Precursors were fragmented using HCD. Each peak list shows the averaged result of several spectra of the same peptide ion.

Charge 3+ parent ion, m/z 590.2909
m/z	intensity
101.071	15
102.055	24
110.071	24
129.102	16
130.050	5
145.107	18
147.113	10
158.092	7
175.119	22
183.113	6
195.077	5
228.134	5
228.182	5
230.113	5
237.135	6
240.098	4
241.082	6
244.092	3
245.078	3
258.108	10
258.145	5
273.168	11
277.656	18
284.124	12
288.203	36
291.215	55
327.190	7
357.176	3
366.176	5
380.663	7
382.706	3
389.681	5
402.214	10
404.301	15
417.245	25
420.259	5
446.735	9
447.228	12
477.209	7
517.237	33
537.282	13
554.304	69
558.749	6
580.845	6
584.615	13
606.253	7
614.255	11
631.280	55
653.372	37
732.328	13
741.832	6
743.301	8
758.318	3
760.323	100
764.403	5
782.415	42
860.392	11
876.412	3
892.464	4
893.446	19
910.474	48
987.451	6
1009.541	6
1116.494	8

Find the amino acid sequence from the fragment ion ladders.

The neutral mass calculated from the precursor m/z 590.2909 and charge 3+ is 1767.851 Da.

y ions read from the C-terminal end; the starting point is water plus a proton (19.018):
y1 175.119: +156.101 = R
y2 288.203: +113.084 = L/I
y3 417.245: +129.042 = E
y4 554.304: +137.059 = H
y5 653.372: +99.068 = V
y6 782.415: +129.043 = E
y7 910.474: +128.059 = Q
y8 1009.541: +99.067 = V
What remains between the final y ion and the whole peptide (MH+)? 759.32 = a stretch that the mass alone does not identify

b series from the N-terminal end, starting value H+ (1.007):
b1 273.168: +272.161 = Q with the terminal +144.10
b2 402.214: +129.046 = E
b3 517.237: +115.023 = D
b4 631.280: +114.043 = N
b5 760.323: +129.043 = E
b7 987.451: +227.128 = possibly A + R, or L/I + N, or Q + V
b8 1116.494: +129.043 = E

(+144.10)-QEDNEVQEVHEIR is the matched peptide, and its calculated mass is 1767.851 Da. Note that the steps do not separate L from I.

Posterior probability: 0.99
Marked peaks: 101.071 imm Q | 102.055 imm E | 110.071 imm H | 145.107 cleaved tag | 158.092 y1-NH3 | 175.119 y1 | 228.134 int(VQ) | 230.113 int(QE-CO) | 237.135 int(VH) | 240.098 int(QE-H2O) | 244.092 int(NE) | 245.078 int(ED) | 258.108 int(QE) | 273.168 b1 | 277.656 y4^2 | 288.203 y2 | 327.190 y5^2 | 357.176 int(EVQ) | 366.176 int(EVH) | 382.706 y6-H2O^2 | 402.214 b2 | 417.245 y3 | 446.735 y7-H2O^2 | 447.228 y7-NH3^2 | 517.237 b3 | 537.282 y4-NH3 | 554.304 y4 | 584.615 precursor-NH3^3 | 614.255 b4-NH3 | 631.280 b4 | 653.372 y5 | 732.328 b11-H2O^2 | 743.301 b5-NH3 | 760.323 b5 | 764.403 y6-H2O | 782.415 y6 | 892.464 y7-H2O | 893.446 y7-NH3 | 910.474 y7 | 987.451 b7 | 1009.541 y8 | 1116.494 b8